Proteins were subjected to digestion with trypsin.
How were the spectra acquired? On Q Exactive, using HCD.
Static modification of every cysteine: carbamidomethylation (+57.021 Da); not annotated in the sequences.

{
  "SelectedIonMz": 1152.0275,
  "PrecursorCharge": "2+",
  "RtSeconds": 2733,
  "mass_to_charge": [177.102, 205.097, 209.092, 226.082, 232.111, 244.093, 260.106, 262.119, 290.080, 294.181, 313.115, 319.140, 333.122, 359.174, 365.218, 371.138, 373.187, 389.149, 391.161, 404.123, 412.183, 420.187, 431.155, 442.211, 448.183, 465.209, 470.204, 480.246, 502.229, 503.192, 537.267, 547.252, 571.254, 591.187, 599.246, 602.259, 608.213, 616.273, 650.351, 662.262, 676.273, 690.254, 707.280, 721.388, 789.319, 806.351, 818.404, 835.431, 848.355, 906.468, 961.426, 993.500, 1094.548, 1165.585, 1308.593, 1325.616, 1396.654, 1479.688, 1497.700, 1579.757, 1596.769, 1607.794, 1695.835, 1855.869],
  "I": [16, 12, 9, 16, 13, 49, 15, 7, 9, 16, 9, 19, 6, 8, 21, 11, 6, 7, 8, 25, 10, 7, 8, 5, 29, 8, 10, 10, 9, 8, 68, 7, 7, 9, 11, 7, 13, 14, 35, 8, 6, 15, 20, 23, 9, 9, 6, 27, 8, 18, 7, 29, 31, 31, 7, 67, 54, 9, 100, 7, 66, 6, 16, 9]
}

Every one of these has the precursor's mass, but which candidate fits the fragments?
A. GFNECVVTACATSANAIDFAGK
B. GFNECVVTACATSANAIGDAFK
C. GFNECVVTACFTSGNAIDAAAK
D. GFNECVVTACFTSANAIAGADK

Which one? B, GFNECVVTACATSANAIGDAFK. The b and y ion matches total 20 for A, 23 for B, 13 for C and 13 for D.

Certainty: firm, 99%
Identified fragments: 177.102 [a2+] | 205.097 [b2+] | 226.082 [int NE-H2O] | 232.111 [int CV-CO] | 244.093 [int NE] | 260.106 [int CV] | 262.119 [int FN] | 290.080 [int EC] | 294.181 [y2+] | 319.140 [b3+] | 333.122 [int TAC] | 359.174 [int CVV] | 365.218 [y3+] | 371.138 [int ECV-H2O] | 389.149 [int ECV] | 391.161 [int FNE] | 404.123 [int NEC] | 420.187 [a4+] | 431.155 [b4-NH3+] | 448.183 [b4+] | 480.246 [y4+] | 503.192 [int NECV] | 537.267 [y5+] | 591.187 [b5-NH3+] | 608.213 [b5+] | 650.351 [y6+] | 690.254 [b6-NH3+] | 707.280 [b6+] | 721.388 [y7+] | 789.319 [b7-NH3+] | 806.351 [b7+] | 818.404 [y8-NH3+] | 835.431 [y8+] | 906.468 [y9+] | 993.500 [y10+] | 1094.548 [y11+] | 1165.585 [y12+] | 1308.593 [y13-NH3+] | 1325.616 [y13+] | 1396.654 [y14+] | 1479.688 [y15-H2O+] | 1497.700 [y15+] | 1596.769 [y16+] | 1695.835 [y17+] | 1855.869 [y18+]